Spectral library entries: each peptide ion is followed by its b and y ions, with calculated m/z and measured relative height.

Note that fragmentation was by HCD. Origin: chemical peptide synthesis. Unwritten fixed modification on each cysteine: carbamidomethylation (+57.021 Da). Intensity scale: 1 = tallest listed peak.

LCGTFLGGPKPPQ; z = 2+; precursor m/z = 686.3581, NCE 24
"147.08","0.013" y1+
"244.13","0.156" y2+
"274.12","0.283" b2+
"331.14","0.054" b3+
"341.18","1.000" y3+
"432.19","0.096" b4+
"469.28","0.014" y4+
"470.77","0.005" y9++
"549.80","0.014" y11++
"564.80","0.021" b11++
"566.33","0.141" y5+
"579.26","0.135" b5+
"613.32","0.034" b12++
"623.35","0.197" y6+
"629.82","0.123" y12++
"680.37","0.771" y7+
"692.34","0.150" b6+
"749.37","0.045" b7+
"793.46","0.320" y8+
"806.39","0.060" b8+
"903.44","0.008" b9+
"940.53","0.233" y9+
"1031.53","0.360" b10+
"1041.57","0.060" y10+
"1098.59","0.372" y11+
"1128.59","0.055" b11+
"1258.62","0.019" y12+

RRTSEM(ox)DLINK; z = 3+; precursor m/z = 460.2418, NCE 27
"147.11","0.241" y1+
"261.16","0.304" y2+
"315.67","0.031" b5++
"374.24","0.039" y3+
"446.70","0.796" b7++
"487.32","0.102" y4+
"503.24","0.791" b8++
"559.78","1.000" b9++
"602.35","0.040" y5+
"616.81","0.811" b10++

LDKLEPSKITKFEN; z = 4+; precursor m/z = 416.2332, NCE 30
"133.06","0.636" y1+
"229.12","0.125" b2+
"262.10","0.060" y2+
"300.17","0.069" b5++
"355.20","0.059" y9+++
"357.21","0.229" b3+
"376.20","0.060" y6++
"409.17","0.091" y3+
"440.25","0.190" y7++
"456.26","0.073" b8++
"470.30","0.119" b4+
"478.60","0.186" y12+++
"483.77","0.156" y8++
"516.95","0.637" y13+++
"532.29","1.000" y9++
"537.27","0.178" y4+
"596.81","0.118" y10++
"599.34","0.115" b5+
"638.31","0.629" y5+
"653.36","0.297" y11++
"751.40","0.326" y6+
"879.49","0.114" y7+
"966.53","0.077" y8+
"1063.58","0.077" y9+

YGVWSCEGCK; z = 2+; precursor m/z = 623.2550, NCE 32
"147.11","0.299" y1+
"221.09","0.837" b2+
"307.14","0.150" y2+
"320.16","0.240" b3+
"364.16","0.259" y3+
"463.68","0.106" y7++
"493.21","0.167" y4+
"506.24","0.105" b4+
"653.24","0.307" y5+
"740.27","0.908" y6+
"926.35","1.000" y7+
"1025.42","0.112" y8+
"1082.44","0.291" y9+

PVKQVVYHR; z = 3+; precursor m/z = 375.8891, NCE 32
"156.59","0.040" y2++
"175.12","0.646" y1+
"197.13","0.098" b2+
"238.12","0.043" y3++
"276.68","0.068" b5++
"312.18","0.288" y2+
"325.22","0.078" b3+
"453.28","0.187" b4+
"465.27","0.061" y7++
"475.24","1.000" y3+
"552.35","0.090" b5+
"574.31","0.436" y4+
"673.38","0.294" y5+
"801.44","0.333" y6+